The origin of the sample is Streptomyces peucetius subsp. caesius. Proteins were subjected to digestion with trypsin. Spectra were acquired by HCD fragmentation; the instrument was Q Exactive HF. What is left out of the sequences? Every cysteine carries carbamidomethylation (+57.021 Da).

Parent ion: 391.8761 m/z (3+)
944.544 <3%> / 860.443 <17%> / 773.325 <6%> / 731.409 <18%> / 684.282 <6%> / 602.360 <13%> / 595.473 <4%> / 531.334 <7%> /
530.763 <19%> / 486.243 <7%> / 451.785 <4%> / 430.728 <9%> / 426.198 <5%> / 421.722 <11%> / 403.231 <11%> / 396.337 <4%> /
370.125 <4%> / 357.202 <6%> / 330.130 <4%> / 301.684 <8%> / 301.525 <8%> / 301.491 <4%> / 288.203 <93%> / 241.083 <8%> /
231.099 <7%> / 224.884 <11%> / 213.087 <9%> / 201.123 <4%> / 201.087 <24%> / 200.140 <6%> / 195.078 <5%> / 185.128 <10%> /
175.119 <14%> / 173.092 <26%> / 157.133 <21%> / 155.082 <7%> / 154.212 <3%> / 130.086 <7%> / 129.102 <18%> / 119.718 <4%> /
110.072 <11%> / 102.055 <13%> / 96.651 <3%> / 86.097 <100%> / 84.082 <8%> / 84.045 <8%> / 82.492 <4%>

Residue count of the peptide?
A total of 10 residues.

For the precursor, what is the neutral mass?
1172.606 Da, i.e. (m/z − 1.00728) × 3.

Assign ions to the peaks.
* 84.045 = E-H2O immonium
* 84.082 = K-NH3 immonium
* 86.097 = L/I immonium
* 102.055 = E immonium
* 157.133 = a2+
* 173.092 = internal-AE-CO
* 175.119 = y1+
* 185.128 = b2+
* 200.140 = internal-AK
* 201.087 = internal-AE
* 288.203 = y2+
* 301.684 = y5++
* 330.130 = internal-AEE
* 357.202 = y6-H2O++
* 403.231 = y3+
* 421.722 = y7-H2O++
* 430.728 = y7++
* 486.243 = y8-H2O++
* 530.763 = y9++
* 602.360 = y5+
* 731.409 = y6+
* 860.443 = y7+

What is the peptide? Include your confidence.
* LAEEEAKDLR, 99%

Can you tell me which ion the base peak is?
The signal at m/z 86.097 corresponds to L/I immonium, namely the immonium ion of leucine or isoleucine.

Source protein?
Cellulose-binding protein (OGH68_25175, A0ABY6IFF8), residues 81 to 90.

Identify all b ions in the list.
b2.